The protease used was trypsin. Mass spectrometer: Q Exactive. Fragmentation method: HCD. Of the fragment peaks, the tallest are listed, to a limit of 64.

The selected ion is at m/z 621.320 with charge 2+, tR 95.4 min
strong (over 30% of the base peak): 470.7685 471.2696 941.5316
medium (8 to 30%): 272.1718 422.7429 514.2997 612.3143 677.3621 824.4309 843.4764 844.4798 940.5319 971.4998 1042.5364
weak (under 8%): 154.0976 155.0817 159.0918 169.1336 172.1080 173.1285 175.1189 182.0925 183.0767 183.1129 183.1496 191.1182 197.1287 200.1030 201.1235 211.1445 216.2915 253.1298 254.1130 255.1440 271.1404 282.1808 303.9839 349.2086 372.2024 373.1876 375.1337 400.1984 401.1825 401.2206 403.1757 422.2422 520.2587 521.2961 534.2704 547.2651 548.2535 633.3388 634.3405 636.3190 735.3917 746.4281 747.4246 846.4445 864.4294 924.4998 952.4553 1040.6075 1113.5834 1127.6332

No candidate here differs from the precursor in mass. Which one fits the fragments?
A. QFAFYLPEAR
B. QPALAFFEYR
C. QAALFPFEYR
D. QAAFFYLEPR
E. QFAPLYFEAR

Chosen: D (QAAFFYLEPR). Count of matched b and y ions: 2 for A, 2 for B, 6 for C, 10 for D and 2 for E.

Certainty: very high
Ions assigned: 172.1080: a_2+; 175.1189: y_1+; 182.0925: b_2-H2O+; 183.0767: b_2-NH3+; 200.1030: b_2+; 253.1298: b_3-H2O+; 254.1130: b_3-NH3+; 255.1440: y_2-NH3+; 271.1404: b_3+; 272.1718: y_2+; 400.1984: b_4-H2O+; 401.1825: b_4-NH3+; 514.2997: y_4+; 547.2651: b_5-H2O+; 548.2535: b_5-NH3+; 612.3143: parent-H2O++; 677.3621: y_5+; 824.4309: y_6+; 952.4553: b_8-H2O+; 971.4998: y_7+; 1042.5364: y_8+; 1113.5834: y_9+